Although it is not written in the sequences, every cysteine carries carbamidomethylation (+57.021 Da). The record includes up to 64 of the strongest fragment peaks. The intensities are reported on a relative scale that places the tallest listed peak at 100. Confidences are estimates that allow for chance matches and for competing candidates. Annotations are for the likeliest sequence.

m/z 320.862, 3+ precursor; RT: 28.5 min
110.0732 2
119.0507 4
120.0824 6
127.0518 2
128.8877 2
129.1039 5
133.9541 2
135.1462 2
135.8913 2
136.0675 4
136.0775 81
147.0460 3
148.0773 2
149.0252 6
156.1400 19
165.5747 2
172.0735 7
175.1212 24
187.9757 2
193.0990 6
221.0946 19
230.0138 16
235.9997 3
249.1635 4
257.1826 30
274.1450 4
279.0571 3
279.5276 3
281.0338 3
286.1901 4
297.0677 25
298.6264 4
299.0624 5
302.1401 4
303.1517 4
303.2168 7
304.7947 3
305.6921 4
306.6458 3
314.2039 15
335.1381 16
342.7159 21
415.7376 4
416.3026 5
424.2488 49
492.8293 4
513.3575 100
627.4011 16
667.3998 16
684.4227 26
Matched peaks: 175.1212 y1 +R; 303.2168 y2 +K; 416.3026 y3 +I; 513.3575 y4 +P; 257.1826 y4++; 627.4011 y5 +N; 314.2039 y5++; 684.4227 y6 +G; 342.7159 y6++; 424.2488 y7++ +Y; 286.1901 y2-NH3; 305.6921 y5-NH3++; 667.3998 y6-NH3; 415.7376 y7-NH3++; 249.1635 a2; 172.0735 int. GN; 193.0990 int. YG-CO; 221.0946 int. YG; 335.1381 int. YGN; 136.0775 immonium Y
Best candidate: IYGNPIKR
Confidence: 99%
Molecular formula: C44H73N13O11
Share of listed intensity explained: 75%
Cleavages seen: 7 of 7
From protein: Metalloproteinase inhibitor 2 (TIMP2, P16035)
Position in protein: 61-68
Organism: Homo sapiens
Observed mass: 959.564 Da
Residues the ladder does not order: none

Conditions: The specimen is from Homo sapiens. Fragmentation used: HCD.